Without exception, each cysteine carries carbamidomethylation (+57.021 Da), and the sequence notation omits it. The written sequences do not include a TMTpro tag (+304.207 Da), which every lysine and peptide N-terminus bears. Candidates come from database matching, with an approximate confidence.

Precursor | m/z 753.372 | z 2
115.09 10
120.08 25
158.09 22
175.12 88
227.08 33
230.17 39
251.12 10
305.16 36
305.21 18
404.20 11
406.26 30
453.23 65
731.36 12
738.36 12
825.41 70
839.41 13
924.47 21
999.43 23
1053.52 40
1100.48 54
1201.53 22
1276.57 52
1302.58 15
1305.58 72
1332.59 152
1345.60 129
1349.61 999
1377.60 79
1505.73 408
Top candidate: TTCTGVEMFR - 99%
Calculated mass: 1504.7339 Da
Cleavages seen: 8 of 9
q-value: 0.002
Explained peaks: 175.12 y1 +R; 453.23 y3 +MF; 738.36 y6 +GVE; 839.41 y7 +T; 999.43 y8 +C; 1100.48 y9 +T; 406.26 b1 +T; 825.41 b5; 924.47 b6 +V; 1053.52 b7 +E; 158.09 y1-NH3; 305.16 y2-NH3; 1505.73 precursor; 120.08 immonium F; 305.21 tag ion

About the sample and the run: Enzymatic digestion was performed using trypsin. Instrument for these spectra: Orbitrap Exploris 480. The software merged each recognised isotope cluster into one peak at charge 1.